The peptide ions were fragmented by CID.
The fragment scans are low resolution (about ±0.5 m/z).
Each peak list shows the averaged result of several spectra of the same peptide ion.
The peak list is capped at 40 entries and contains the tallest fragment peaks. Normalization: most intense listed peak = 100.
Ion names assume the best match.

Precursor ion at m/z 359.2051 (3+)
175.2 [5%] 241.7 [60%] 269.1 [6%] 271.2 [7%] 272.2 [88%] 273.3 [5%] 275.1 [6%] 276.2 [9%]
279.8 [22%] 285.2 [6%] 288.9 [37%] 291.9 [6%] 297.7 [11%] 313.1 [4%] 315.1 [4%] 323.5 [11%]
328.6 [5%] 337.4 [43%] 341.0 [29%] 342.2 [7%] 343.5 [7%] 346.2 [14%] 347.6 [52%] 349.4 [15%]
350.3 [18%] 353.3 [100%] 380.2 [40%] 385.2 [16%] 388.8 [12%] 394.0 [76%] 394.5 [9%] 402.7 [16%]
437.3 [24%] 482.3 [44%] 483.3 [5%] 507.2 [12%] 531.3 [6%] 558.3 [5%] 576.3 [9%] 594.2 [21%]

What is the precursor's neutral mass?
That works out to 1074.593 Da: (m/z − 1.00728) × 3.

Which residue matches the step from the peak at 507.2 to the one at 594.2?
For a gap of 87.0, the match is serine (S), with residue mass 87.0.

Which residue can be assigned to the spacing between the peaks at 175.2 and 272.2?
The gap amounts to 97.0; the matching residue is proline (P) at residue mass 97.1.

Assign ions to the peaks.
y(1) 175.2, y(2) 272.2, y(3) 385.2, y(4) 482.3, y(4)++ 241.7, y(5)++ 285.2, b(5) 507.2, b(6) 594.2, b(6)++ 297.7, b(7)++ 346.2, b(8)++ 402.7, y(5)-H2O++ 276.2, y(8)-H2O++ 437.3, precursor-H2O+++ 353.3, y(4) isotope 483.3

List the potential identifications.
#1 ALHANSPLPR [confident]

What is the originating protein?
Probable acetolactate synthase small subunit (SPBC14C8.04, O60086), residues 29 to 38.

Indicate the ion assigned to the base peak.
At m/z 353.3 the ion is precursor-H2O+++, which denotes the whole peptide after loss of water.

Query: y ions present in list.
y1, y2, y3, y4 and y5.

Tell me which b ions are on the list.
b5, b6, b7 and b8.